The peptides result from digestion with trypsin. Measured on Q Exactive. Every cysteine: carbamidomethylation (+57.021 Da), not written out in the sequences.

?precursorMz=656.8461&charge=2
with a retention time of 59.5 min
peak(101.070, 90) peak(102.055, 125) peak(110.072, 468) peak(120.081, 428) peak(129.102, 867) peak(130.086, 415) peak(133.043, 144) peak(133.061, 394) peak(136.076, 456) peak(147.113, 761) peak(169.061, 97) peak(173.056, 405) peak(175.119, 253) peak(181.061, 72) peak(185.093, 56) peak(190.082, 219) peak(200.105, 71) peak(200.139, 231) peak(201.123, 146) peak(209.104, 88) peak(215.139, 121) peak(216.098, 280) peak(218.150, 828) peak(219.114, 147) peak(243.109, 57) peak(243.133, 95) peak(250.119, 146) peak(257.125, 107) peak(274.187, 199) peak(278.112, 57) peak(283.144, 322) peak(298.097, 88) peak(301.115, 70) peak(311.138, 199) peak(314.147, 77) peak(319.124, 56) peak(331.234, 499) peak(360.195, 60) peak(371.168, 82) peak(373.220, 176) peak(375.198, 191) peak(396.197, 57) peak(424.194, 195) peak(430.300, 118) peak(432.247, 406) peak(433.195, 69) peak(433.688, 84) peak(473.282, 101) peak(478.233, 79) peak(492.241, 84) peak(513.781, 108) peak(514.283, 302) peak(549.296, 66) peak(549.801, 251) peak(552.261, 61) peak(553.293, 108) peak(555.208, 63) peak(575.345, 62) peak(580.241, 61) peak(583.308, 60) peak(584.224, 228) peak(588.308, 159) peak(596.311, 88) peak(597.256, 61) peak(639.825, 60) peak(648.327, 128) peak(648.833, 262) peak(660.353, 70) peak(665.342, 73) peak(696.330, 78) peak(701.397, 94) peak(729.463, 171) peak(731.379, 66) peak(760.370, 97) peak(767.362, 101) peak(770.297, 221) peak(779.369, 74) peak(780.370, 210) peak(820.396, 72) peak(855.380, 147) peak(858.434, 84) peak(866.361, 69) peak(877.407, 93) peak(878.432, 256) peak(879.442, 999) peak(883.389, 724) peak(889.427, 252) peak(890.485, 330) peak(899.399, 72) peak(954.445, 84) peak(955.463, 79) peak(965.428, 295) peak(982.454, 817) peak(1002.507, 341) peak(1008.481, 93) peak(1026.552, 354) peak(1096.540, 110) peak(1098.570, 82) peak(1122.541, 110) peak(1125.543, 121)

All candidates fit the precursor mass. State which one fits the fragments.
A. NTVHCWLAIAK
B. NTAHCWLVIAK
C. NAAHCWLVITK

B

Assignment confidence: 99%
Assignments:
147.113 → y1+
218.150 → y2+
331.234 → y3+
430.300 → y4+
729.463 → y6+
1026.552 → y8+
513.781 → y8++
549.296 → y9++
216.098 → b2+
424.194 → b4+
584.224 → b5+
770.297 → b6+
883.389 → b7+
982.454 → b8+
129.102 → y1-H2O+
130.086 → y1-NH3+
200.139 → y2-H2O+
201.123 → y2-NH3+
866.361 → b7-NH3+
433.195 → b7-H2O++
433.688 → b7-NH3++
965.428 → b8-NH3+
396.197 → a4+
648.327 → precursor-NH3++
555.208 → AHCW internal
597.256 → HCWL internal
110.072 → immonium H
133.043 → immonium C(cam)